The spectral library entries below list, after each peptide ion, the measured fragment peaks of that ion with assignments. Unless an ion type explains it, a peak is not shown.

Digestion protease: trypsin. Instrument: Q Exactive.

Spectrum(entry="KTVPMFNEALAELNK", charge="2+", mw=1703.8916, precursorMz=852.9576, peakList=[(101.108,1052,"a1+"),(120.081,2251,"imm F"),(129.102,10000,"y1-H2O+"),(130.086,1030,"y1-NH3+"),(147.112,2017,"y1+"),(173.128,880,"int(TV-CO)"),(201.105,994,"int(PM-CO)"),(201.123,879,"int(TV)"),(212.139,1155,"b2-H2O+"),(229.099,803,"int(PM)"),(230.150,1094,"b2+"),(261.156,1201,"y2+"),(329.218,1749,"b3+"),(374.240,1750,"y3+"),(503.281,1017,"y4+"),(574.319,1606,"y5+"),(1001.521,1204,"y9+"),(1148.591,1537,"y10+"),(1331.668,894,"b12+"),(1376.684,7017,"y12+")])
How sure: 99%